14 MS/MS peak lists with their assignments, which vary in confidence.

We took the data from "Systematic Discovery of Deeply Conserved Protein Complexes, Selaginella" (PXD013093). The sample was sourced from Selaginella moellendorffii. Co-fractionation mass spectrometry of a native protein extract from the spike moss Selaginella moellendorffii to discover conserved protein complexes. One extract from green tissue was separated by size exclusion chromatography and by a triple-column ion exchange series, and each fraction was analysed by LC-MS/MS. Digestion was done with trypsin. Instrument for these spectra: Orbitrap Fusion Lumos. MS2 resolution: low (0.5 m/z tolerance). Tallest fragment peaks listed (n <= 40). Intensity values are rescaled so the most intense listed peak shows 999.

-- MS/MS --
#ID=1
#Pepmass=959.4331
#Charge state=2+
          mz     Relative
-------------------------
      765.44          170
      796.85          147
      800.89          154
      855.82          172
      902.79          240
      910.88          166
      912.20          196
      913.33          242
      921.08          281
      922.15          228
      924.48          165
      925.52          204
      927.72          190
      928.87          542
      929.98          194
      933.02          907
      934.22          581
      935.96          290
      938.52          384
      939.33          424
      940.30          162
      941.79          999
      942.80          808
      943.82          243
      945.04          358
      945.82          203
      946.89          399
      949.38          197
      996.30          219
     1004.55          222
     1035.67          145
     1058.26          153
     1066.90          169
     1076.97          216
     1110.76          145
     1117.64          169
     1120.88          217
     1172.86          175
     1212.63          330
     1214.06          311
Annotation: no ion series assigned
Candidate: unassigned

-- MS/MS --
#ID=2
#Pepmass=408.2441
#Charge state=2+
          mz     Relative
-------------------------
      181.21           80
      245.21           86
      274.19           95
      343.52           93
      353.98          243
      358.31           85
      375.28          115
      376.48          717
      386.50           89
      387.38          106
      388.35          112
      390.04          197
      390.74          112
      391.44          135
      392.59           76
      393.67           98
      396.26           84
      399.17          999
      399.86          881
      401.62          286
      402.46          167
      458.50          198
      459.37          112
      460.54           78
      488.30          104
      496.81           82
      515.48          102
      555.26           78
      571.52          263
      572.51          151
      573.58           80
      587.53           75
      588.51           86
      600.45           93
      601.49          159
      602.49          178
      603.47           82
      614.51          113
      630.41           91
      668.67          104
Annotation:
  274.19 y2
  387.38 y3
  458.50 y4
  571.52 y5
  668.67 y6
  245.21 b2
  358.31 b3
  399.17 p-H2O^2+
Candidate: M(ox)PLALVR - 75%

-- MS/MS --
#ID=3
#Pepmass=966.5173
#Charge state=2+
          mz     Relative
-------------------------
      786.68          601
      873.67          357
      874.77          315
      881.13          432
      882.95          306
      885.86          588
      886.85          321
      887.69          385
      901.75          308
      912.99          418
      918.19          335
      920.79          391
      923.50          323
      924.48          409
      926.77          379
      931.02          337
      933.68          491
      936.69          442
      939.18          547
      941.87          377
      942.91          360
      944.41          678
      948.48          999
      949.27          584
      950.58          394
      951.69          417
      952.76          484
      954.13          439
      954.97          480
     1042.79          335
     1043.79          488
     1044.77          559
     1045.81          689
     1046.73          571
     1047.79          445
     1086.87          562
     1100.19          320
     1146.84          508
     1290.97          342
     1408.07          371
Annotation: no ion series assigned
Candidate: not identified

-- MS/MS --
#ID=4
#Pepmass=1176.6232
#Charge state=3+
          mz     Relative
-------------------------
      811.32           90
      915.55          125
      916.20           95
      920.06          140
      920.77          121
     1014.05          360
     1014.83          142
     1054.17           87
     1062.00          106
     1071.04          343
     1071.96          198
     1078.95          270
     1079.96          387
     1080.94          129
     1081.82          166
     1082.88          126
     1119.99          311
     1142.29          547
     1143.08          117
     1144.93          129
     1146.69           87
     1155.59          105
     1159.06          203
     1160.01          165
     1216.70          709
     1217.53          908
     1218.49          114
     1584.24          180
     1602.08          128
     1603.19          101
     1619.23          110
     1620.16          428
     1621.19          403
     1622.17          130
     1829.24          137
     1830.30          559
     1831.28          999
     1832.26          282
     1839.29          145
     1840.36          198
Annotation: no ion series assigned
Candidate: unknown

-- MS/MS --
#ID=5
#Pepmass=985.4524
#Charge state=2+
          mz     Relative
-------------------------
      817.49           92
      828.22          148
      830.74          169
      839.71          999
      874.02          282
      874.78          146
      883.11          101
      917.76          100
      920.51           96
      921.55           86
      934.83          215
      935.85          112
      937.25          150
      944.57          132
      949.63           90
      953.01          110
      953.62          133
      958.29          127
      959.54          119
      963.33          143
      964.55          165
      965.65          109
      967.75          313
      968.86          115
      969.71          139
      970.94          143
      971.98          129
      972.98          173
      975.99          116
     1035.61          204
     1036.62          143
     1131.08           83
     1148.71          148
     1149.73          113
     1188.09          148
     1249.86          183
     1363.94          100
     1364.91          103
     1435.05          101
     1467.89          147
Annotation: no ion series assigned
Candidate: M(ox)TSSLAGQEDPFNLSSNR - 55%

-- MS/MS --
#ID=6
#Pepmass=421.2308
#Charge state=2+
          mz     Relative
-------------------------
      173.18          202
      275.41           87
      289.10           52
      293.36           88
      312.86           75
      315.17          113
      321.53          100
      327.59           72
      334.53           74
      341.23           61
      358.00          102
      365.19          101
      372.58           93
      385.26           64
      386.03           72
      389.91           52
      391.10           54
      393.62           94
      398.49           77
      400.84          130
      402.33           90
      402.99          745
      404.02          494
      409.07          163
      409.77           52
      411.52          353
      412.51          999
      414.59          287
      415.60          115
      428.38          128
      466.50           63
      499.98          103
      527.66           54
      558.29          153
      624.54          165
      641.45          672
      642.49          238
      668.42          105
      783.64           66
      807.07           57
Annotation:
  341.23 y3
  428.38 y4
  641.45 y6
  321.53 y6^2+
  315.17 b3
  558.29 b6
  173.18 a2
  412.51 p-H2O^2+
  642.49 y6 13C
Candidate: SINVSGHK - 75%

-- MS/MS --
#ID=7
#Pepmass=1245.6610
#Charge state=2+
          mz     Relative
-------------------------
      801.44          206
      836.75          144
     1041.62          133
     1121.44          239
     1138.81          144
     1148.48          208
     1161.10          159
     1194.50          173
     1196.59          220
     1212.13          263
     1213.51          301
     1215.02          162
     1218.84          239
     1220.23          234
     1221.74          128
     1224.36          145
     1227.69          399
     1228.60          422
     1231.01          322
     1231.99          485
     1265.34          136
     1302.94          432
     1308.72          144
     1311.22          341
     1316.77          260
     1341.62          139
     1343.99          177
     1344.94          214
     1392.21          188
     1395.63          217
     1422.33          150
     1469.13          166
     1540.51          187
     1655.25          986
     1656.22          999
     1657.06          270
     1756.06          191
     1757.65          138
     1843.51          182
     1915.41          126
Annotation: no ion series assigned
Candidate: no reliable match

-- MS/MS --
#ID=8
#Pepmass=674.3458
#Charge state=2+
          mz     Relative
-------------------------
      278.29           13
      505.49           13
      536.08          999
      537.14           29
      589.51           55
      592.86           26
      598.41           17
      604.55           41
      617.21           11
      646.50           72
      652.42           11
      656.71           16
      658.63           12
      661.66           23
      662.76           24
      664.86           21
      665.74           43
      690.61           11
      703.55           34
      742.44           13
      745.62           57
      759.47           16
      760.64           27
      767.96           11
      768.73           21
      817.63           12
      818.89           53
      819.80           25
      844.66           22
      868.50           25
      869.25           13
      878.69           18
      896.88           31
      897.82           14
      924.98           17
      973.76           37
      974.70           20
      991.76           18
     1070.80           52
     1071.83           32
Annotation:
  589.51 y5
  973.76 y8
  1070.80 y9
  536.08 y9^2+
  665.74 p-H2O^2+
  974.70 y8 13C
  1071.83 y9 13C
Candidate: YNPPWTPGFLR - 75%

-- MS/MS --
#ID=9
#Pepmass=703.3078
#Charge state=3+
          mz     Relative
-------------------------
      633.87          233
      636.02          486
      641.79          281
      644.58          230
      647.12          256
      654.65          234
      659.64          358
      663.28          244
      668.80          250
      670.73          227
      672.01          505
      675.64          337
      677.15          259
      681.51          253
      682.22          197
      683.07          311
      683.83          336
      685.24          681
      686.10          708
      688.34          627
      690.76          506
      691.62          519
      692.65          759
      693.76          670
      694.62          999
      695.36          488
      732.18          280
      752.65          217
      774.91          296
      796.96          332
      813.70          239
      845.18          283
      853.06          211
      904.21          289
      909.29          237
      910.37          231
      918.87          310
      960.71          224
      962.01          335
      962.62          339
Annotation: no ion series assigned
Candidate: unknown

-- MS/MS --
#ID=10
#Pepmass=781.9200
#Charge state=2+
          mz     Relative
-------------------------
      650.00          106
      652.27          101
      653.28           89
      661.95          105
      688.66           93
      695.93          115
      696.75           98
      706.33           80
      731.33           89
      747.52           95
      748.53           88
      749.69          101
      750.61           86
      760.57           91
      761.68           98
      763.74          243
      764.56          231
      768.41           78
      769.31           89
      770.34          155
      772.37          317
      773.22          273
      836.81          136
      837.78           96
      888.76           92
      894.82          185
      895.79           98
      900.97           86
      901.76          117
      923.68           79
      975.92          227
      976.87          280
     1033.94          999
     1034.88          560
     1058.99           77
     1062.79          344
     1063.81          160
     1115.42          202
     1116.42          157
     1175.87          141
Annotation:
  688.66 y6
  888.76 y8
  1062.79 y10
  1175.87 y11
  1063.81 y10 13C
Candidate: TASQLSSTVVELAEK - 90%
Mass error: +3.5 ppm

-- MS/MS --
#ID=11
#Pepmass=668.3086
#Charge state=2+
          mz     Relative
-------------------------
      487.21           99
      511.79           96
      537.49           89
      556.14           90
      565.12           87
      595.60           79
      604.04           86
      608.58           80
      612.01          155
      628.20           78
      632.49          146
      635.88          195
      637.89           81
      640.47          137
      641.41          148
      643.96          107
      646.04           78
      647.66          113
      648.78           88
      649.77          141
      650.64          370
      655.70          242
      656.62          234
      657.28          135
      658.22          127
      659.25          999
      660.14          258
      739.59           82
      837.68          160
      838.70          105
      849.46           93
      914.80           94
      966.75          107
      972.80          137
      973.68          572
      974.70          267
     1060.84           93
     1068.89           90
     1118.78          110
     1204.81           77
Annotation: no ion series assigned
Candidate: no confident match

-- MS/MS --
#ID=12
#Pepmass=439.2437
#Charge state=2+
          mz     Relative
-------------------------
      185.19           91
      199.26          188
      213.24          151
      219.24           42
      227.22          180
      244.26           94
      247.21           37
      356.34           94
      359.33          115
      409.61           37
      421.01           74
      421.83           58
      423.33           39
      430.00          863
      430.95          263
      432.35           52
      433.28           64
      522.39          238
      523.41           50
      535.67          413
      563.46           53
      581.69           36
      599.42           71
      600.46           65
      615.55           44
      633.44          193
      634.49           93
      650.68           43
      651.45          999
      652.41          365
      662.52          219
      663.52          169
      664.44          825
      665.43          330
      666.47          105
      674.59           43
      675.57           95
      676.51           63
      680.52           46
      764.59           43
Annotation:
  359.33 y3
  522.39 y4
  651.45 y5
  764.59 y6
  227.22 b2
  356.34 b3
  633.44 y5-H2O
  199.26 a2
  430.00 p-H2O^2+
  523.41 y4 13C
  634.49 y5-H2O 13C
  652.41 y5 13C
Candidate: LLEYSPR - 70%

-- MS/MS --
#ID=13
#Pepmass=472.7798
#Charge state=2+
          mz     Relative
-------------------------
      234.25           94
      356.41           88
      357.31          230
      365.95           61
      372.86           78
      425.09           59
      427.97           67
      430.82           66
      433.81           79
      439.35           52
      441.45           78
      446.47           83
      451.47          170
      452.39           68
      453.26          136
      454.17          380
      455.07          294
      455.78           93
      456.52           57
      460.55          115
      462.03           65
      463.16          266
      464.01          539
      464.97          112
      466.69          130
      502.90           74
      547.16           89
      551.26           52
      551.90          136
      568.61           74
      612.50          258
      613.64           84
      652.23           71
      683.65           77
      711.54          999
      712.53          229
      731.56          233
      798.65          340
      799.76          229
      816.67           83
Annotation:
  234.25 y2
  446.47 y4
  731.56 y7
  612.50 b6
  711.54 b7
  356.41 b7^2+
  798.65 b8
  464.01 p-H2O^2+
  613.64 b6 13C
  712.53 b7 13C
Candidate: GRPSTIVSK - 80%

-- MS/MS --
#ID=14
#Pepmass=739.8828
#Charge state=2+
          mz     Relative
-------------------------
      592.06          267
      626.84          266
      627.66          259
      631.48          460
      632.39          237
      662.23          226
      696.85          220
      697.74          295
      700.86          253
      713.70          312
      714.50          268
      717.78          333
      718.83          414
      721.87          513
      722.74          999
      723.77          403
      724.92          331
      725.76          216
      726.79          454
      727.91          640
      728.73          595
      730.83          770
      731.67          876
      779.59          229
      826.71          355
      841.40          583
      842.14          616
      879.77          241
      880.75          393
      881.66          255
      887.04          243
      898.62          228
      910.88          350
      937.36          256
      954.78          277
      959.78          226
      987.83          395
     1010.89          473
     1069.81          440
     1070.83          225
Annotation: no ion series assigned
Candidate: none found